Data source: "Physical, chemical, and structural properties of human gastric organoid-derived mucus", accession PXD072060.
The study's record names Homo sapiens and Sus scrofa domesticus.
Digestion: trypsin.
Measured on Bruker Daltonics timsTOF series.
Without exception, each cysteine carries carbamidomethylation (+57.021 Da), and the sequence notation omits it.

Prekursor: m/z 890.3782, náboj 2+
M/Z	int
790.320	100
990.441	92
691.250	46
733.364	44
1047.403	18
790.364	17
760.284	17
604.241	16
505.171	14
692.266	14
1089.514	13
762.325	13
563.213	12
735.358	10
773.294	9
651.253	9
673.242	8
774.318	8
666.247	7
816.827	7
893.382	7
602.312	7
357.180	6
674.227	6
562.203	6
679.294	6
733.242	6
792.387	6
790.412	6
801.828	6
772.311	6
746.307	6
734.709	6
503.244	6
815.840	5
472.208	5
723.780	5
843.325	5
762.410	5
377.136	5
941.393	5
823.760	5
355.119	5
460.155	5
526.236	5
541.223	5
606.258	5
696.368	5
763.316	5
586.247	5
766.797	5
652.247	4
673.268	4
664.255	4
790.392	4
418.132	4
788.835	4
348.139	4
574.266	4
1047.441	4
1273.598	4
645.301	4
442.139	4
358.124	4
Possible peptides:
#1 WSCQEVPCPGTCSVL [90%]
Modified residues: only the fixed ones | Mass error: -0.4 ppm | Explained intensity: 56% | Backbone bonds with an ion: 5 of 14 | Peptide ends: one end was not made by the enzyme | Order not fixed by the main ion series: W1-Q4, P9-L15
Marked peaks: 357.180: int. QEV, 505.171: int. SCQE, 562.203: b4, 673.242: b5-H2O, 674.227: b5-NH3, 691.250: b5, 733.364: y7, 762.325: a6, 772.311: b6-H2O, 773.294: b6-NH3, 790.320: b6, 893.382: y8, 990.441: y9, 1047.403: b8, 1089.514: y10